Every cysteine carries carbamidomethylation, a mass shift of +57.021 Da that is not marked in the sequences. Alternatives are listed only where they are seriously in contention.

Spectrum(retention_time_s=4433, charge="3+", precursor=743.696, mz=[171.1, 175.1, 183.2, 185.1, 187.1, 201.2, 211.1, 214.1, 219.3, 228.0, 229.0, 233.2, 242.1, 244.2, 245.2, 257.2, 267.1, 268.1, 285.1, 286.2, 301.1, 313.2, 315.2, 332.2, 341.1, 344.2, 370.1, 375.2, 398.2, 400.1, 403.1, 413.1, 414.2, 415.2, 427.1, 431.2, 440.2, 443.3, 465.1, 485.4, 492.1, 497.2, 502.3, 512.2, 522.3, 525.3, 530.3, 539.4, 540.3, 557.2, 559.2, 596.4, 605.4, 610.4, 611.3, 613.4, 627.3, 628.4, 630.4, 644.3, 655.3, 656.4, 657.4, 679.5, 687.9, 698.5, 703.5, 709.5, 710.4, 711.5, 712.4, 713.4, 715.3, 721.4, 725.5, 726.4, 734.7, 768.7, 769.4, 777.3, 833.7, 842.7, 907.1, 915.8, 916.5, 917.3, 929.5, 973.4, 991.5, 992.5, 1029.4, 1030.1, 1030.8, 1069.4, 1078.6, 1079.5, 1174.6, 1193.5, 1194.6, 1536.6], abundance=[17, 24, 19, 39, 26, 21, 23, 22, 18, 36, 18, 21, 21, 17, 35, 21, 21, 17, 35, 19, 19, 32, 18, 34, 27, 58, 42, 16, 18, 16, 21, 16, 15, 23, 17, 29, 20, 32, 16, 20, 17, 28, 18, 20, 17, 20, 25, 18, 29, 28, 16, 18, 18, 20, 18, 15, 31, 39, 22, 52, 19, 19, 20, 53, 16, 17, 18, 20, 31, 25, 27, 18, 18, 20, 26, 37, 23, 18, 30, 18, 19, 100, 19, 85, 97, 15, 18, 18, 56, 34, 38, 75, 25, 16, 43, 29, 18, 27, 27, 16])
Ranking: {"GIGGIFFDDLDSPSKEEVFR at M+1": "35%", "something unlisted": "65%"}
What each peak is:
- 171.1: b2
- 175.1: y1
- 228.0: b3
- 257.2: a4
- 285.1: b4
- 398.2: b5
- 679.5: y5
- 842.7: y14²⁺
- 915.8: y15²⁺
- 991.5: y8
- 992.5: y8 isotope
- 1029.4: y18²⁺
- 1078.6: y9
- 1079.5: y9 isotope
- 1193.5: y10
- 1536.6: y13

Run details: Taxon: Homo sapiens. The enzyme used for digestion was trypsin. Precursors were fragmented using HCD; instrument: Orbitrap Fusion Lumos. Fragment masses are of low resolution, good to about 0.5 m/z.